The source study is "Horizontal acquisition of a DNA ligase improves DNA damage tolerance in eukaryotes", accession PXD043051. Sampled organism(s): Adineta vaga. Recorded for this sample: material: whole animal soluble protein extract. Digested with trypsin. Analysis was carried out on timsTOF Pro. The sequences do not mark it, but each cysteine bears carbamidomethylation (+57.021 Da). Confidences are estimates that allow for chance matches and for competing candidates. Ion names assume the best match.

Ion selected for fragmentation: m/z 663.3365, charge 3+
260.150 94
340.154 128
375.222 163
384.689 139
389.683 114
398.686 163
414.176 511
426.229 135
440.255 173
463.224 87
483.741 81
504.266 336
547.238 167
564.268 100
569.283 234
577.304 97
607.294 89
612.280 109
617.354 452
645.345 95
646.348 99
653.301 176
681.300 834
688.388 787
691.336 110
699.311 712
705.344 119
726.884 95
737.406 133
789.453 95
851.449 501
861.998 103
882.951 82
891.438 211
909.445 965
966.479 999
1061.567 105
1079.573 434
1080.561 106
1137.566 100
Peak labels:
y_3 +VEK	375.222
y_4 +E	504.266
y_5 +L	617.354
y_6 +A	688.388
y_7 +Y	851.449
y_7(2+)	426.229
y_8 +D	966.479
y_8(2+)	483.741
y_9 +L	1079.573
y_11(2+) +PL	645.345
b_3 +EHF	414.176
b_6 +P(ox)AT	699.311
b_7(2+) +P	398.686
b_8 +L	909.445
b_10 +LD	1137.566
b_10(2+)	569.283
y_9-H2O	1061.567
b_6-H2O	681.300
b_7-H2O(2+)	389.683
b_8-H2O	891.438
Best match: EHFP(ox)ATPLLDYALEVEK (more likely than not)
Precursor neutral mass: 1986.988 Da